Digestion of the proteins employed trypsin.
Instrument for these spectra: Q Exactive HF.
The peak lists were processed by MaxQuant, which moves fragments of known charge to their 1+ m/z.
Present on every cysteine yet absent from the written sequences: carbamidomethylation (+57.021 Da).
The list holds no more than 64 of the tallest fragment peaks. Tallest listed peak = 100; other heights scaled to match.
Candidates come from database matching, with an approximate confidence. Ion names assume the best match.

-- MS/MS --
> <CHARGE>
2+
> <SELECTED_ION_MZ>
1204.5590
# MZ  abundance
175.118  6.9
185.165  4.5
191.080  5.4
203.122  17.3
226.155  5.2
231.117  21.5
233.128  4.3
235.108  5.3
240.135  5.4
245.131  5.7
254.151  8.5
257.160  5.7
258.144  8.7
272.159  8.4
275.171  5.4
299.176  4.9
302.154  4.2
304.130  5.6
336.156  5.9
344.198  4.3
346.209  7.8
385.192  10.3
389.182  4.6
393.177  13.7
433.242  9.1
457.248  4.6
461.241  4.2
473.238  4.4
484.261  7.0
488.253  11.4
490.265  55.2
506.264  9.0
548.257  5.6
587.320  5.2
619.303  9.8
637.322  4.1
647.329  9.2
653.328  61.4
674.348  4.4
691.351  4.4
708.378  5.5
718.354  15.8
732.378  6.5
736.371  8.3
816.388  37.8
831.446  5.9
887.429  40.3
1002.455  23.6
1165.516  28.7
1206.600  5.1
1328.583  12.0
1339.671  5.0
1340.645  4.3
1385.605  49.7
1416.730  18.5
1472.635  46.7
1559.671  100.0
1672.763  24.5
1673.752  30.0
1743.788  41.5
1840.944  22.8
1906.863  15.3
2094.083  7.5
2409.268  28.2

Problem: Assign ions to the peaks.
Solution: 275.171 = y2; 346.209 = y3; 433.242 = y4; 490.265 = y5; 653.328 = y6; 816.388 = y7; 887.429 = y8; 1002.455 = y9; 1165.516 = y10; 1328.583 = y11; 1385.605 = y12; 1472.635 = y13; 1559.671 = y14; 1672.763 = y15; 1743.788 = y16; 1906.863 = y17; 231.117 = b2; 344.198 = b3; 736.371 = b7; 257.160 = y2-H2O; 258.144 = y2-NH3; 473.238 = y5-NH3; 484.261 = b5-H2O; 647.329 = b6-H2O; 718.354 = b7-H2O; 831.446 = b8-H2O; 203.122 = a2; 708.378 = a7; 235.108 = YA internal; 245.131 = ML internal; 254.151 = LGT-H2O internal; 272.159 = LGT internal; 302.154 = MLG internal; 336.156 = TYA internal; 393.177 = GTYA internal; 1673.752 = y15 13C

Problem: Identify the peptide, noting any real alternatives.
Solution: VMLGTYALSSGYYDAYYGSAQK [0.99]

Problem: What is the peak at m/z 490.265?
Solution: For m/z 490.265, the assignment is y5: the last 5 residues (GSAQK), charge 1+.

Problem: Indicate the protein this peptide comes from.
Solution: Glutamyl-tRNA(Gln) amidotransferase subunit A (gatA1, A0ABY3YZT0), residues 363 to 384.